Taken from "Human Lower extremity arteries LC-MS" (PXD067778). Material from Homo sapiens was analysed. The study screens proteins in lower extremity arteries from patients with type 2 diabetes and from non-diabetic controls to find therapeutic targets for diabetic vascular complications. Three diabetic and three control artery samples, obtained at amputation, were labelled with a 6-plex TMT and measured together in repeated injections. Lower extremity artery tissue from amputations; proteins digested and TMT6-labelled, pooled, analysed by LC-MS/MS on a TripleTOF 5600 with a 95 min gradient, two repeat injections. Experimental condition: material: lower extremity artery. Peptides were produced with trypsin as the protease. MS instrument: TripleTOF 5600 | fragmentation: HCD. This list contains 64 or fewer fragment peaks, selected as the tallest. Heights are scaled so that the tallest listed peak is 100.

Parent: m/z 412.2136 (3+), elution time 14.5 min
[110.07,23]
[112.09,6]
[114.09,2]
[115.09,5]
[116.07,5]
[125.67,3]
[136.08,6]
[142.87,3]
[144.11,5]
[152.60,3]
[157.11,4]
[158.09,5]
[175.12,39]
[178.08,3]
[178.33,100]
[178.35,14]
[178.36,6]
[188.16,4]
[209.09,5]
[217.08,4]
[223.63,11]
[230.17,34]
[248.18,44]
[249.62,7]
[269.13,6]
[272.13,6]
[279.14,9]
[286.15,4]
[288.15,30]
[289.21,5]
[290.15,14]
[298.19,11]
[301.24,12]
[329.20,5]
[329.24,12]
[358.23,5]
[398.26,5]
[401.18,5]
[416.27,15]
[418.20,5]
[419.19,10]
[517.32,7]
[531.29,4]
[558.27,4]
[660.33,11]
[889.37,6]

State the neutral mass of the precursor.
Taking the proton mass 1.00728 off the m/z and then multiplying by 3 gives 1233.619 Da.

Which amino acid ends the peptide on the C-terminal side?
Arginine (R)

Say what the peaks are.
175.12 -> y1 +R | 290.15 -> y2 +D | 223.63 -> y3++ +R | 288.15 -> y4++ +E | 329.24 -> b1 +(+229.16)-V | 416.27 -> b2 +S | 660.33 -> b4 +ED | 157.11 -> y1-H2O | 158.09 -> y1-NH3 | 272.13 -> y2-H2O | 279.14 -> y4-H2O++ | 401.18 -> y6-H2O++ | 889.37 -> y7-NH3 | 398.26 -> b2-H2O | 301.24 -> a1 | 112.09 -> R-NH3 immonium | 230.17 -> intact tag

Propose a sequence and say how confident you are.
(+229.16)-VSEDERDR [near certain]

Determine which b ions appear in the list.
b1, b2 and b4.

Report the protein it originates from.
Isoform 6 of Tropomyosin alpha-1 chain (TPM1, P09493-6), residues 52 to 59.

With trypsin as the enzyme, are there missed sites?
1 skipped, after R6.